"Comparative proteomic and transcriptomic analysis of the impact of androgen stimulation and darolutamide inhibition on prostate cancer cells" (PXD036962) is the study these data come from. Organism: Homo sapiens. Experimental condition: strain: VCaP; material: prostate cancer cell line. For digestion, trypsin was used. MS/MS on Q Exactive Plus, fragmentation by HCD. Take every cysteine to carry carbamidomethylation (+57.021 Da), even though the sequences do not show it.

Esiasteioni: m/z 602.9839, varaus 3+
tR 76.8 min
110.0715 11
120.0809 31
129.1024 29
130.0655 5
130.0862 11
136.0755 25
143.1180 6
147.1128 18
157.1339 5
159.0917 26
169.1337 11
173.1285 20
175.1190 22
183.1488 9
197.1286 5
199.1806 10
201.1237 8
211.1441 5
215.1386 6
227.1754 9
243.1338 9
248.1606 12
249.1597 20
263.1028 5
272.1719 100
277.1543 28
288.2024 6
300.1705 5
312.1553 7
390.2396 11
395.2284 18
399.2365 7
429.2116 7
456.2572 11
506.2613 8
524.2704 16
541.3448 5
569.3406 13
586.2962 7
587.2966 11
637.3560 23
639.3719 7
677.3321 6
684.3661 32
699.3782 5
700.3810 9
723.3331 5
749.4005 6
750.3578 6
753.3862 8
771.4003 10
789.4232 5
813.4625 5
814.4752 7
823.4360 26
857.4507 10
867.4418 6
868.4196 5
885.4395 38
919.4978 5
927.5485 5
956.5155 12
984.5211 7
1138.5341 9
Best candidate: RIEGLDSNVWIEFTK (prob. 99%)
Chemical formula: C82H127N21O25 | Calculated mass: 1805.9312 Da | Explained intensity: 44% | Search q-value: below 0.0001 | Protein: Kynurenine--oxoglutarate transaminase 3 (KYAT3, Q6YP21) | Position in protein: 44-58 | Taxon: Homo sapiens | Observed mass: 1805.930 Da | Order not shown by the fragments: R1-E3
Fragment ions:
- b(8), 885.44
- b(6), 684.37
- imm F, 120.08
- y(1)-H2O, 129.10
- imm W, 159.09
- y(6), 823.44
- y(5), 637.36
- y(3), 395.23
- y(1), 147.11
- y(4), 524.27
- b(5), 569.34
- y(2), 248.16
- b(4), 456.26
- y(1)-NH3, 130.09
- b(7), 771.40
- a(8), 857.45
- y(4)-H2O, 506.26
- b(7)-H2O, 753.39
- WIE internal, 429.21
- b(3), 399.24
- a(5), 541.34
- b(8)-NH3, 868.42